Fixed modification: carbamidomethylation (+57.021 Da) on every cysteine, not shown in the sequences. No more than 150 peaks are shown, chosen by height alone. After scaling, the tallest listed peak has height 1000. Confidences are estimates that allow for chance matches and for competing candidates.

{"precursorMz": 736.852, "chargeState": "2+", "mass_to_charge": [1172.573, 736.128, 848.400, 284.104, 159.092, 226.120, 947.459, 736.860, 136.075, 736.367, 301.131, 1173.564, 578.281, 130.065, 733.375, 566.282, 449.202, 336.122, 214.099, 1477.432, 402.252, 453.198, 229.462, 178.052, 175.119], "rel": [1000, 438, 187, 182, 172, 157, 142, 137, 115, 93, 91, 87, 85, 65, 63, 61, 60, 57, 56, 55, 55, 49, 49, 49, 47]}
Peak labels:
y1 +R	175.119
y6	733.375
y7 +D	848.400
y8 +V	947.459
y10 +PQ	1172.573
b2 +WN	301.131
y10-NH3 2+	578.281
b2-NH3	284.104
internal-PQ	226.120
imm W	159.092
Putative peptide: WNPQVDLQAMDR
Assignment confidence: 90%
Modifications: none
Explained intensity: 60%
Cleavages seen: 5 of 11
Precursor neutral mass: 1471.689 Da
Specificity: one end was not made by the enzyme

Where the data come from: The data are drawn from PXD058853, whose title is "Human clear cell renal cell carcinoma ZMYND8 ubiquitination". The sample material stems from Homo sapiens. The sample: strain: HEK293T; material: cell lysate immunoprecipitate; genotype: overexpression of tagged ZMYND8, ubiquitin and SPOP. Proteins were subjected to digestion with trypsin. The instrument was LTQ Orbitrap Elite. Fragment peaks have been charge-reduced to 1+ wherever their charge could be determined.